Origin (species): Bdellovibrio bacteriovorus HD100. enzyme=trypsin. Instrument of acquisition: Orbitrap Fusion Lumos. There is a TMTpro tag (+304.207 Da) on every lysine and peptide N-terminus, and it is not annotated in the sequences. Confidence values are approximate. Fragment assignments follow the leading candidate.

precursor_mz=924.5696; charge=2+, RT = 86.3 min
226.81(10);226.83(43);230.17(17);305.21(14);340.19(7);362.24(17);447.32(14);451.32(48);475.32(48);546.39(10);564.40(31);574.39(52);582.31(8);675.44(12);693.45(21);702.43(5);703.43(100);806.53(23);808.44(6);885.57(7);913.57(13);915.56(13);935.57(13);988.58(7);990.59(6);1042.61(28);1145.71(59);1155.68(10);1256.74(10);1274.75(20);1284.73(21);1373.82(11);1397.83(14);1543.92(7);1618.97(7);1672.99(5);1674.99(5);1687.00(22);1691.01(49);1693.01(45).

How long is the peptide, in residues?
11 amino acid residues.

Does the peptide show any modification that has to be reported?
No modifications to list.

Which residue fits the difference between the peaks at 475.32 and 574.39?
Gap: 99.07 | Match: valine (V) | Residue mass: 99.07

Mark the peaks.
[(305.21, "tag ion"), (340.19, "internal EPL"), (362.24, "b1"), (447.32, "a2"), (451.32, "y1"), (475.32, "b2"), (546.39, "a3"), (564.40, "y2"), (574.39, "b3"), (582.31, "internal PLELE"), (675.44, "y3-H2O"), (693.45, "y3"), (703.43, "b4"), (806.53, "y4"), (885.57, "a6"), (913.57, "b6"), (915.56, "parent-H2O++"), (935.57, "y5"), (1042.61, "b7"), (1145.71, "y7"), (1256.74, "y8-H2O"), (1274.75, "y8"), (1284.73, "b9"), (1373.82, "y9"), (1397.83, "b10")]

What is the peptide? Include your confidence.
GLVEPLELELK
Probability: 0.99

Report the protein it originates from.
Putative N6-adenine-specific DNA methylase (Bd0946, Q6MPB2), residues 11 to 21.

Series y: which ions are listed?
y1, y2, y3, y4, y5, y7, y8 and y9.

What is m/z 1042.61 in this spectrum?
m/z 1042.61 is identified as b7, representing the first 7 residues (GLVEPLE), charge 1+.